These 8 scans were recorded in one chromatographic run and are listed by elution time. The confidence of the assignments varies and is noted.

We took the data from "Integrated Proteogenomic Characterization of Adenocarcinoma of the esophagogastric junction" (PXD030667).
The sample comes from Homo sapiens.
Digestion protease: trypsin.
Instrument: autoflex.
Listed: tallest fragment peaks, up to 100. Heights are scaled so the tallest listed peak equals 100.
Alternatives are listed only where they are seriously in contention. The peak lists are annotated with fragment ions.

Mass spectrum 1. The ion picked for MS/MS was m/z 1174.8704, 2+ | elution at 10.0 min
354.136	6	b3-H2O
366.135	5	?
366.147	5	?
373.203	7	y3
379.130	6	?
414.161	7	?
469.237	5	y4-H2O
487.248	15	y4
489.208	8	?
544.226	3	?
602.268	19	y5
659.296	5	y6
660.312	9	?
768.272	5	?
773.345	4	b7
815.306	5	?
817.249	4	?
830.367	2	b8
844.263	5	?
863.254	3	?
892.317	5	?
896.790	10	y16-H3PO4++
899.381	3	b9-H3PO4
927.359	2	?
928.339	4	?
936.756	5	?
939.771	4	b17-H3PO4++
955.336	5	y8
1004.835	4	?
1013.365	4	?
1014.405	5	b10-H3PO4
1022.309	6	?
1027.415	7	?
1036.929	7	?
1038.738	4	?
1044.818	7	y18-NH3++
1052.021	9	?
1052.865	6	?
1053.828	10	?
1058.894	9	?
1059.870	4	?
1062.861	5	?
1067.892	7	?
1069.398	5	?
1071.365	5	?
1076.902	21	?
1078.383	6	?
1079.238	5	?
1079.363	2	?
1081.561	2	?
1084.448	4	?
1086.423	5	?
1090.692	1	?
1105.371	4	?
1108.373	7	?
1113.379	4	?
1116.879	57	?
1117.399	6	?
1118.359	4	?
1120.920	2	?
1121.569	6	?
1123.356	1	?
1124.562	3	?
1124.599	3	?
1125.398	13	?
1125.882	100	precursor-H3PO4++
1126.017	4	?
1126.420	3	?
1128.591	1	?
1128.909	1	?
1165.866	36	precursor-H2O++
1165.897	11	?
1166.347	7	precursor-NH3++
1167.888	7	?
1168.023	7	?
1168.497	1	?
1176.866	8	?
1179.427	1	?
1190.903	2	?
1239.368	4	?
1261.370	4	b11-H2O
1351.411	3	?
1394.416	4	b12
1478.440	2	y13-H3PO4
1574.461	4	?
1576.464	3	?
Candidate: ENQSEGKGS[Phospho]DS[Phospho]DS[Phospho]EGDNPEK
Confidence: high, 95%
Lower-ranked matches: n/a
Modified residues: phosphorylation on S9, phosphorylation on S11 and phosphorylation on S13
Molecular formula: C80H128N25O51P3
Bond coverage: 7 of 19
Protein match: Vacuolar protein sorting-associated protein 4A (VPS4A, Q9UN37)
Neutral mass: 2347.726 Da
Stretches of unproven order: E1-K7, S9-D12, S13-E14, P18-K20

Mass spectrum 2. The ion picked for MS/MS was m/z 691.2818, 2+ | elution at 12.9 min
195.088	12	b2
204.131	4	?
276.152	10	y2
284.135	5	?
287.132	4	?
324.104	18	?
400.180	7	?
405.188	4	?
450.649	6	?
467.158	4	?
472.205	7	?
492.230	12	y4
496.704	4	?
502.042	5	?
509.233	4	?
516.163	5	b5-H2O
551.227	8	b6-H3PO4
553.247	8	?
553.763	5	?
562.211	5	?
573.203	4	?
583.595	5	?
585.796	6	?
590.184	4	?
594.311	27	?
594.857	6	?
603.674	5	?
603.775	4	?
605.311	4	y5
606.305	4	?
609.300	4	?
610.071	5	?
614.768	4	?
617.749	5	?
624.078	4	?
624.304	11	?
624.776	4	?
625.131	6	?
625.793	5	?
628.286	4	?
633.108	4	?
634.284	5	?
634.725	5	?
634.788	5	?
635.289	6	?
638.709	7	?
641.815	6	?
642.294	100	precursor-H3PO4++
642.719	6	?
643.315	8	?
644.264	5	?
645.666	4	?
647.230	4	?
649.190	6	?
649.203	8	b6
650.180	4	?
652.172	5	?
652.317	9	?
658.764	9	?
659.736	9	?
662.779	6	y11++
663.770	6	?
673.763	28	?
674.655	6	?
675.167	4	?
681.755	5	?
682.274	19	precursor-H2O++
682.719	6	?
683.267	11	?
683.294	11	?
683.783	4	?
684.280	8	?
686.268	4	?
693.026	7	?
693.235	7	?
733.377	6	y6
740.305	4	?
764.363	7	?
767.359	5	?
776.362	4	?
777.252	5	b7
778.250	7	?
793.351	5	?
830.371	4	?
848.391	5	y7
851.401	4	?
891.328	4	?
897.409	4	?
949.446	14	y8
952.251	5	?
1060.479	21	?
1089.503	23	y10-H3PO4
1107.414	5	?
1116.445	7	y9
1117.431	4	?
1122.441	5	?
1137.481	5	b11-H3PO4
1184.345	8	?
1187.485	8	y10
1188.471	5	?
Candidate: GHAS[Phospho]TDQLSEEK
Confidence: high, 95%
Lower-ranked matches: n/a
Modified residues: phosphorylation on S4
Molecular formula: C52H85N16O26P
Bond coverage: 9 of 11
Protein match: Ras-related protein Rab-27A (RAB27A, P51159)
Neutral mass: 1380.549 Da
Stretches of unproven order: S9-E10, E11-K12

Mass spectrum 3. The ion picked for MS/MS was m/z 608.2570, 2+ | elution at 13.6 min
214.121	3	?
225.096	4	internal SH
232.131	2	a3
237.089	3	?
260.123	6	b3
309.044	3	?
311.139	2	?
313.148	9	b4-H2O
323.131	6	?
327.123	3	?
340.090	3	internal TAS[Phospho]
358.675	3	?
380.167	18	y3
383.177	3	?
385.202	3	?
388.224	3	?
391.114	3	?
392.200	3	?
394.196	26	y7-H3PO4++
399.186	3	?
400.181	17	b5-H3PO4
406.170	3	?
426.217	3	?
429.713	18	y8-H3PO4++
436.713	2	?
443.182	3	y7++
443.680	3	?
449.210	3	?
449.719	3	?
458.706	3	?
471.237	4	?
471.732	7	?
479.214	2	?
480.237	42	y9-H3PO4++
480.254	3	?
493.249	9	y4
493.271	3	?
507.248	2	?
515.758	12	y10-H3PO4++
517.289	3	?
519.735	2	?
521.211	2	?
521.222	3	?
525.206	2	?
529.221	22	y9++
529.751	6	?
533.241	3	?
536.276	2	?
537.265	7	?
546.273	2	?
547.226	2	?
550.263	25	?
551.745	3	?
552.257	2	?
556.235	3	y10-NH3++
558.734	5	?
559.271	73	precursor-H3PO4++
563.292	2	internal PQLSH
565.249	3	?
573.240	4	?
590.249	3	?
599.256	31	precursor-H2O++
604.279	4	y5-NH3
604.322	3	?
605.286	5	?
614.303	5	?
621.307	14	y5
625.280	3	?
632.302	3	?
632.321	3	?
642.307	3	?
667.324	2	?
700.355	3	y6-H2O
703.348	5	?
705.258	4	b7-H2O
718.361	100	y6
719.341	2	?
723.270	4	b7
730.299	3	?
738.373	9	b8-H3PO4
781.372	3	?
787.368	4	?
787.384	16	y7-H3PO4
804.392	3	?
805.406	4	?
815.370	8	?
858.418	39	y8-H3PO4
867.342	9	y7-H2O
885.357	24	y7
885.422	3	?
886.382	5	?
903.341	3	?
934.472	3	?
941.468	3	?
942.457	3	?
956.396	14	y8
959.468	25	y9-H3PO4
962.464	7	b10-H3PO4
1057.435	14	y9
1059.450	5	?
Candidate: SATAS[Phospho]PQLSHH
Confidence: very high, 99%
Lower-ranked matches: n/a
Modified residues: phosphorylation on S5
Molecular formula: C47H75N16O20P
Bond coverage: 7 of 10
Protein match: Isoform 3 of Sorbin and SH3 domain-containing protein 1 (SORBS1, Q9BX66-3)
Neutral mass: 1214.499 Da
Stretches of unproven order: S1-A2, S9-H11

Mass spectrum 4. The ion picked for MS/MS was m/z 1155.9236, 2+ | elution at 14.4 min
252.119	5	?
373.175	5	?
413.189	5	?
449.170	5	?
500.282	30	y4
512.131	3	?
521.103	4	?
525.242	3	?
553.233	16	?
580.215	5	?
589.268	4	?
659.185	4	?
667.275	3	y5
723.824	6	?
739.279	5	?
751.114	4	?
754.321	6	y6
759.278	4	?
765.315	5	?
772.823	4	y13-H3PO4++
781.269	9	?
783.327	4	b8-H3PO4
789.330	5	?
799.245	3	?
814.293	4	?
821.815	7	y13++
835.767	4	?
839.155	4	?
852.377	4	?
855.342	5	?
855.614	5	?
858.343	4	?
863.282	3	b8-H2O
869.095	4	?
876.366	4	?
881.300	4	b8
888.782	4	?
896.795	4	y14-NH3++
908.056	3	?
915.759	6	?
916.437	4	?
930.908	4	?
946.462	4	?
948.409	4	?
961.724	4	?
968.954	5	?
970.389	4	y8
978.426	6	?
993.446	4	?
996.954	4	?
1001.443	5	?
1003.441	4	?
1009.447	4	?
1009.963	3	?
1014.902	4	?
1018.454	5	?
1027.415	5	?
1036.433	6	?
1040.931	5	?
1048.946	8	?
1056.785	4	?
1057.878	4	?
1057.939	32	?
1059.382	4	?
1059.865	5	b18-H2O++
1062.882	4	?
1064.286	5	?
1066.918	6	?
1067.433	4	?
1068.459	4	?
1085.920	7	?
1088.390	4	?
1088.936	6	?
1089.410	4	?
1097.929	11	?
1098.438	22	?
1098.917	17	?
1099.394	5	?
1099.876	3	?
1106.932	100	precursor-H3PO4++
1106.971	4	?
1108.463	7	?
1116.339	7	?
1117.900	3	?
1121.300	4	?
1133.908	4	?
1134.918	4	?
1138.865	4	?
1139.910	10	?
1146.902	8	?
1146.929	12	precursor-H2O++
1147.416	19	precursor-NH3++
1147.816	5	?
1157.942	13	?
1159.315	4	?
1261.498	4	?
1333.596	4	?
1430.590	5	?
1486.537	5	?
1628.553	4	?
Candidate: GQSQTS[Phospho]PDHRS[Phospho]DTSS[Phospho]PEVR
Confidence: very low, 25%
Lower-ranked matches: GQS[Phospho]QTSPDHRS[Phospho]DTSS[Phospho]PEVR (very low, 20%); GQSQTS[Phospho]PDHRSDTS[Phospho]S[Phospho]PEVR (very low, 5%)
The fragments leave the site open.
Neutral mass: 2309.833 Da

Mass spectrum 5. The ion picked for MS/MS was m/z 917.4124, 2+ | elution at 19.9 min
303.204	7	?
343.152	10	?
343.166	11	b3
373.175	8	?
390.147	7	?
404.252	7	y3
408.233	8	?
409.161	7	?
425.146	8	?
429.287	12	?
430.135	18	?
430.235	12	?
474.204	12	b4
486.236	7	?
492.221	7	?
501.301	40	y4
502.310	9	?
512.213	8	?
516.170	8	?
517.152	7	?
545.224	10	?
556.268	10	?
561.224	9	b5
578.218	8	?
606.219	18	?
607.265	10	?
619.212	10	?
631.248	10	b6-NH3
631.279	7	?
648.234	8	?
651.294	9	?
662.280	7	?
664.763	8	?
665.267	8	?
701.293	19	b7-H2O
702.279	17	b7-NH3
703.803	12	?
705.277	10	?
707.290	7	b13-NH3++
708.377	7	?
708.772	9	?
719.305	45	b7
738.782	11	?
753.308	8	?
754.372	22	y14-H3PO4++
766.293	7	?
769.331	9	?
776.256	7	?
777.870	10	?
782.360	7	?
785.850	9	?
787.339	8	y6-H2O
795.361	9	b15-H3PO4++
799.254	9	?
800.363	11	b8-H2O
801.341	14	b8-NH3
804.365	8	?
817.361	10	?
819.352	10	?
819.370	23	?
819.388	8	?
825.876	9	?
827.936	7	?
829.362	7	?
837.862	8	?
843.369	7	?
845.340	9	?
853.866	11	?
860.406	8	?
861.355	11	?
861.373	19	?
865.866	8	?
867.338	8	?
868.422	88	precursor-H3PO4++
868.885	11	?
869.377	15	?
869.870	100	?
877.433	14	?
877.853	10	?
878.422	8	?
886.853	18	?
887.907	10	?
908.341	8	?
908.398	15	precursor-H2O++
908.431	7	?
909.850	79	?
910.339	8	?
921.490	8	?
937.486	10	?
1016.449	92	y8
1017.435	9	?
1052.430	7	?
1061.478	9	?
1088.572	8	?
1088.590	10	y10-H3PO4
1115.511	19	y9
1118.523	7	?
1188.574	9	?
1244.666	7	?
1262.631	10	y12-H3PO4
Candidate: IDNMSSAVPNHS[Phospho]PEKK
Confidence: very high, 99%
Lower-ranked matches: n/a
Modified residues: phosphorylation on S12
Molecular formula: C73H121N22O29PS
Bond coverage: 7 of 15
Protein match: ADP-ribosylation factor GTPase-activating protein 2 (ARFGAP2, Q8N6H7)
Neutral mass: 1832.810 Da
Stretches of unproven order: I1-N3, S6-A7, P9-S12, E14-K16

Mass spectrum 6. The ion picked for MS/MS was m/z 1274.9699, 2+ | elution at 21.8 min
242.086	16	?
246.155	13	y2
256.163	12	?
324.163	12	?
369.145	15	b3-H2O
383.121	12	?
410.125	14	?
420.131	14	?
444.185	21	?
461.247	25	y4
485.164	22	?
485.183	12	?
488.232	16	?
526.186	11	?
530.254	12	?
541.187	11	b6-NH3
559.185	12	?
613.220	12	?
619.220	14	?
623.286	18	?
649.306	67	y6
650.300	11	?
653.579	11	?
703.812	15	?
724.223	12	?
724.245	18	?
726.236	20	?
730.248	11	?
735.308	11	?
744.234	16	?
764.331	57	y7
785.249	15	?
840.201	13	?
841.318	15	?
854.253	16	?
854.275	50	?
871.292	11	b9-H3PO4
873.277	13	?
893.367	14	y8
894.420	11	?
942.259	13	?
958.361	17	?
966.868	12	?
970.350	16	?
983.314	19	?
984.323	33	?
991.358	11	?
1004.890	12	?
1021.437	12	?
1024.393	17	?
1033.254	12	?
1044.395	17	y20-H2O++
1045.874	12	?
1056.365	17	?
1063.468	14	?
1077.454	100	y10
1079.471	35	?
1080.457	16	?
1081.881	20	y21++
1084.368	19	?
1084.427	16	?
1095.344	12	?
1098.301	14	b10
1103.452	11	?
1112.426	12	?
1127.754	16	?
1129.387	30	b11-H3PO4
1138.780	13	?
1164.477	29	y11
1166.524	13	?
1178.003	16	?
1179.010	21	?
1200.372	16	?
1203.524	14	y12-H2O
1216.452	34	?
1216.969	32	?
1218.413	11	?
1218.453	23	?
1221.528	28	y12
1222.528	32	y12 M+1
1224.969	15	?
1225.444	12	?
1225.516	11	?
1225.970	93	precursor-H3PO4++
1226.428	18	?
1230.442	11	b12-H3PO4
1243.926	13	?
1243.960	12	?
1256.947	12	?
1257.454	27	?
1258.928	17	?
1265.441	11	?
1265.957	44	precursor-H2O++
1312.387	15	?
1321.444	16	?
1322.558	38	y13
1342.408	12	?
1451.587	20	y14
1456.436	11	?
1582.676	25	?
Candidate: QEEGGGS[Phospho]DEEETGSPSEDGMQSAR
Confidence: very high, 99%
Lower-ranked matches: n/a
Modified residues: phosphorylation on S7
Molecular formula: C93H146N29O51PS
Bond coverage: 11 of 23
Protein match: Periodic tryptophan protein 1 homolog (PWP1, Q13610)
Neutral mass: 2547.925 Da
Stretches of unproven order: Q1-E3, G4-E10, P15-S16, G19-M20, Q21-S22, A23-R24

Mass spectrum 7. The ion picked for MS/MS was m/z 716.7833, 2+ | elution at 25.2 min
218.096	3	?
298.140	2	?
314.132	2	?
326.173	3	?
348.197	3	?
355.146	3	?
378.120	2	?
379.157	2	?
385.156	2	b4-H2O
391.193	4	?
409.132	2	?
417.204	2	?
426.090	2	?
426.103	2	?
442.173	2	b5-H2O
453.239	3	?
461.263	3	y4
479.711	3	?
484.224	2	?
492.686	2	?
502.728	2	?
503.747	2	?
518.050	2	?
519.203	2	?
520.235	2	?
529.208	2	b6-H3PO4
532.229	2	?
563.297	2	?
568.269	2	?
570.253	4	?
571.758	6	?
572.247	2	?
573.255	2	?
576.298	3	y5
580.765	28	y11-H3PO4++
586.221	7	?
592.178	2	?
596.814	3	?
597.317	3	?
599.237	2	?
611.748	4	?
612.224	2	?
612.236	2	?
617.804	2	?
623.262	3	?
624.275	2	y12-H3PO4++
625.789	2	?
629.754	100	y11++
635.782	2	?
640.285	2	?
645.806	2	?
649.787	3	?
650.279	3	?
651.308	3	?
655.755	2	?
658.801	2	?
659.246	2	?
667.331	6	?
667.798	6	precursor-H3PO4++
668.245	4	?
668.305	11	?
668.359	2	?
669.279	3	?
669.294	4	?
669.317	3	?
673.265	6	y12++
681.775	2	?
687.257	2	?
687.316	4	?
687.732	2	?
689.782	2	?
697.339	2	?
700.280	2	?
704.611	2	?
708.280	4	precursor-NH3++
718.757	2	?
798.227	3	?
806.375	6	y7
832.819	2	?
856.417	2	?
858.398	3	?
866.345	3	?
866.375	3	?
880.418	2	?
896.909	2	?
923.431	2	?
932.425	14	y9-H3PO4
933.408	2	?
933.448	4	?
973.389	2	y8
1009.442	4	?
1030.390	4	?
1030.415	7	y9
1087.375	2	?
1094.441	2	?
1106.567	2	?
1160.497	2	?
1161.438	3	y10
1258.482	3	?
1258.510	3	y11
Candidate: SSPMGS[Phospho]TEDLNSK
Confidence: high, 95%
Lower-ranked matches: n/a
Modified residues: phosphorylation on S6
Molecular formula: C53H90N15O27PS
Bond coverage: 8 of 12
Protein match: Signal-induced proliferation-associated 1-like protein 1 (SIPA1L1, O43166)
Neutral mass: 1431.552 Da
Stretches of unproven order: T7-E8, L10-K13

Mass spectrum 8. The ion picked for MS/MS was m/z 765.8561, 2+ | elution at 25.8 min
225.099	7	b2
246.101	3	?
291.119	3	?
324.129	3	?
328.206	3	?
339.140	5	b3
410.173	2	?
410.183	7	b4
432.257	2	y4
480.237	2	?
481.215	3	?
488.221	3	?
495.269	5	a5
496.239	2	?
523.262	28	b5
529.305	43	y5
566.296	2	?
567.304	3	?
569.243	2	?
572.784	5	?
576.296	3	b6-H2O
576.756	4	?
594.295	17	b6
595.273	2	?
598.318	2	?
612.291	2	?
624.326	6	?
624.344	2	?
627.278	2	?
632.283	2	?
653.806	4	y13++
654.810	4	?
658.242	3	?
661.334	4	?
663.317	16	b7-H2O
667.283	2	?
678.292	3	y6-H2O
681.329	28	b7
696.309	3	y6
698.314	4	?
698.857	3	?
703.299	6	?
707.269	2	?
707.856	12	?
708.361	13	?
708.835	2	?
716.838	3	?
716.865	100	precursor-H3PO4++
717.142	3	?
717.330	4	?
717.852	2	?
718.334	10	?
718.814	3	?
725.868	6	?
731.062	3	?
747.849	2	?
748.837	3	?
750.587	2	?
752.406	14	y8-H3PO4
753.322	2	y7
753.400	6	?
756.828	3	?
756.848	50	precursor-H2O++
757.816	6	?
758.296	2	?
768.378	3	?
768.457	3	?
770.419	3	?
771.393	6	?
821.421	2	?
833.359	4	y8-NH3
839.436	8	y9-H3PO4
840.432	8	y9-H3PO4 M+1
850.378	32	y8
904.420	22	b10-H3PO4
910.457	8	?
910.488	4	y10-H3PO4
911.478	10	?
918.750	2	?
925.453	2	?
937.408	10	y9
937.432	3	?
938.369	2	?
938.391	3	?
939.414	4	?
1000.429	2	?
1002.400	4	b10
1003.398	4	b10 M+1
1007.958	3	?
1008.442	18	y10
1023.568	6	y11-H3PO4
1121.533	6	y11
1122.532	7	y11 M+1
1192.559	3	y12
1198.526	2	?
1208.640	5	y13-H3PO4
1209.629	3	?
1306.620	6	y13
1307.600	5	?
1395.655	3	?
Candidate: HSNAIASPGS[Phospho]PSLGR
Confidence: very high, 99%
Lower-ranked matches: n/a
Modified residues: phosphorylation on S10
Molecular formula: C60H100N21O24P
Bond coverage: 10 of 14
Protein match: Tensin-1 (TNS1, Q9HBL0)
Neutral mass: 1529.698 Da
Stretches of unproven order: H1-S2, S12-R15